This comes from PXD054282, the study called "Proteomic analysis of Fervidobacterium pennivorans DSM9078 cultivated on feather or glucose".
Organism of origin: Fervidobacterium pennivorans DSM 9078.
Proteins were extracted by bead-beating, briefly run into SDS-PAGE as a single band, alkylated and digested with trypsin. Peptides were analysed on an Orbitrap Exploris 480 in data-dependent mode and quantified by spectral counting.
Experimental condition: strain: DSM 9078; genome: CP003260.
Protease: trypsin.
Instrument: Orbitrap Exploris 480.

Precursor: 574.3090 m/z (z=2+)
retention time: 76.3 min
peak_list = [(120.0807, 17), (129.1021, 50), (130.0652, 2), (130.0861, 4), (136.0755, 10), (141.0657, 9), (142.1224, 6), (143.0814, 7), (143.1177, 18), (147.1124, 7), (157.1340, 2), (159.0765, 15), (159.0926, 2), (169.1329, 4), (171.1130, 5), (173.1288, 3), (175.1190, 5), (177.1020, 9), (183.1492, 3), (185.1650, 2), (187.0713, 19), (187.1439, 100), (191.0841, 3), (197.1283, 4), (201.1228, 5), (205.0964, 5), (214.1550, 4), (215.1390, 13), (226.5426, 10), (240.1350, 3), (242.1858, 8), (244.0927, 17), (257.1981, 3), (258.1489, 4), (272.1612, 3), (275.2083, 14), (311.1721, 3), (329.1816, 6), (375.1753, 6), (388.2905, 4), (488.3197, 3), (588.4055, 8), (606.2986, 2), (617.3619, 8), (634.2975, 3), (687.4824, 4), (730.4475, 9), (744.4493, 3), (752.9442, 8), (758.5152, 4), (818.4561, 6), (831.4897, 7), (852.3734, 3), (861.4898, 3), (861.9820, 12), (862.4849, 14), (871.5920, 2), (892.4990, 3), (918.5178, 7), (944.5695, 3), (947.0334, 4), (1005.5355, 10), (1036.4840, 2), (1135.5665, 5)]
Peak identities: b2 (143.0814), y1 (175.1190), y4 (488.3197), y5 (617.3619), y6 (730.4475), y7 (861.4898), y8 (918.5178), y9 (1005.5355)
Leading candidate: AASGMLELLSR (high)
PTMs: none
Elemental formula: C48H86N14O16S
Monoisotopic mass: 1146.6067 Da
Share of listed intensity explained: 10%
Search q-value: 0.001
Protein match: Dipeptidase, putative (Ferpe_1227, H9UCS2)
Residues: 278-288
Measured neutral mass: 1146.603 Da
Peptide ends: one end was not made by the enzyme
Order taken from the database: L8-S10